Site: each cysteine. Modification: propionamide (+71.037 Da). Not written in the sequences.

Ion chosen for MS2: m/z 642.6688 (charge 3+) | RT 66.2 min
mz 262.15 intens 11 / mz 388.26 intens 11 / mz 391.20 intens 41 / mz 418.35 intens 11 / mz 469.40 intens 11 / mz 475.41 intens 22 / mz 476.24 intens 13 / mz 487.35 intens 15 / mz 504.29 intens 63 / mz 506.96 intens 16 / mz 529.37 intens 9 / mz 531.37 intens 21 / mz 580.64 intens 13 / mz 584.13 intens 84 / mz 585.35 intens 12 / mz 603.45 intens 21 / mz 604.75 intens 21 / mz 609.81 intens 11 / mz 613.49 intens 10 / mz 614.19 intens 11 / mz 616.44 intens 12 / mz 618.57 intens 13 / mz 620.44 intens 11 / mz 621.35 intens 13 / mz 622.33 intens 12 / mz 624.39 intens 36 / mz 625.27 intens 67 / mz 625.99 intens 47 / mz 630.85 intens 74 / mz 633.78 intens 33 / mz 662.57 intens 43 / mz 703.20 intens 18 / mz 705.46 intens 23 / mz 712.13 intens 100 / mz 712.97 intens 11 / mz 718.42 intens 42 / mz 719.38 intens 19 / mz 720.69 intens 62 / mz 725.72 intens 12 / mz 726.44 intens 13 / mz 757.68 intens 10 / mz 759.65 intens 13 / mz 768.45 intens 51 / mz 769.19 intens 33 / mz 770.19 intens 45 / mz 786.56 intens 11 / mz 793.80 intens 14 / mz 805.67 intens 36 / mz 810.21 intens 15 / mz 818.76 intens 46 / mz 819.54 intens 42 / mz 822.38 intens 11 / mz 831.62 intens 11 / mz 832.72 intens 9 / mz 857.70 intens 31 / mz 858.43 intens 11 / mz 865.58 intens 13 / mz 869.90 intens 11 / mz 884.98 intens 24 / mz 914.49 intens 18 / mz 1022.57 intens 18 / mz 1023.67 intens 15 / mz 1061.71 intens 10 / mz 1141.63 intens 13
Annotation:
  388.26 b5
  391.20 y3
  487.35 b6
  504.29 y4
  506.96 y8²⁺
  531.37 b11²⁺
  603.45 y5
  604.75 b12²⁺
  662.57 b13²⁺
  712.13 b14²⁺
  718.42 y6
  719.38 y6 M+1
  720.69 y12²⁺
  759.65 b15-H2O²⁺
  768.45 b15²⁺
  770.19 y13²⁺
  805.67 y14²⁺
  818.76 b16²⁺
  865.58 y7
  914.49 b10
  1061.71 b11
  1141.63 y9
Best candidate: ASSAAVGKIEFFDVLTDR - 99%
Modifications: none | Calculated mass: 1924.9894 Da | Precursor mass error: -2.5 ppm | Explained intensity: 45% | Bonds covered: 11 of 17 | Precursor neutral mass: 1924.985 Da

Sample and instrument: Conditions of this sample: run type: fraction series; organism: Methanosaeta and Candidatus Velamenicoccus archaeovorus (enrichment culture); material: cells; medium: methanogenic medium with limonene as carbon source; fraction: gel slice 01. Protease for the digest: trypsin. Mass spectrometer: LTQ Orbitrap Velos. Fragmentation method: CID. Expect fragment mass errors of up to 0.5 m/z.